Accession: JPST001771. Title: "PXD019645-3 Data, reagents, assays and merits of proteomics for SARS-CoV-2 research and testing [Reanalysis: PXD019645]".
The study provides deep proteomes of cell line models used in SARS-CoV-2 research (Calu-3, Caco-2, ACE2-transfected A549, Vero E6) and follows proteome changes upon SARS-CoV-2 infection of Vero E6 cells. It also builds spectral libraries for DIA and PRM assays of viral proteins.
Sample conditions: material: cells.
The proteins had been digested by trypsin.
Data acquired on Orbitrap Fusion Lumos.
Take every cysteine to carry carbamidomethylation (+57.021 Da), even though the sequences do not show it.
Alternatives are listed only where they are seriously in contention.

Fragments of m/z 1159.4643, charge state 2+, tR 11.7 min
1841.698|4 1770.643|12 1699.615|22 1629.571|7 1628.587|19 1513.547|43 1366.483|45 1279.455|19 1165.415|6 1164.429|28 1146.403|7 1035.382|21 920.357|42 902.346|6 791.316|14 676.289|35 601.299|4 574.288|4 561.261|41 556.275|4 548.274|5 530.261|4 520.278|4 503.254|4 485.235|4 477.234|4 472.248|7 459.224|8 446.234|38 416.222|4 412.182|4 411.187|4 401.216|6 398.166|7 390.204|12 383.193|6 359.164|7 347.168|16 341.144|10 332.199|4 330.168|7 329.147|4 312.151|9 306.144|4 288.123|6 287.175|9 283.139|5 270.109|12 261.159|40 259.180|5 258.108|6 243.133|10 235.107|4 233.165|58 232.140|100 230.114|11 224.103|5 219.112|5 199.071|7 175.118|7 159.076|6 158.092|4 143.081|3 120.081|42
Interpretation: FLESAAADFSDEDEDDDVDGR
Posterior probability: 99%
Precursor error: -0.1 ppm; Explained intensity: 82%; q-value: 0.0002; Precursor neutral mass: 2316.914 Da; Order taken from the database: F1-L2
Assigned peaks: y2 (232.140); a2 (233.165); y12 (1366.483); y13 (1513.547); y8 (920.357); imm(F) (120.081); y5 (561.261); b2 (261.159); y4 (446.234); y6 (676.289); y10 (1164.429); y15 (1699.615); y9 (1035.382); y14 (1628.587); y11 (1279.455); y3 (347.168); y7 (791.316); y16 (1770.643); b3 (390.204); SAA internal (230.114); LE internal (243.133); b4-H2O (459.224); LES internal (330.168); y1 (175.118); y8-H2O (902.346); AAD internal (258.108); SA internal (159.076); b5 (548.274); a5 (520.278); FS internal (235.107); b4 (477.234); b6-H2O (601.299); y17 (1841.698); b5-H2O (530.261); y1-NH3 (158.092); AAAD internal (329.147); AA internal (143.081)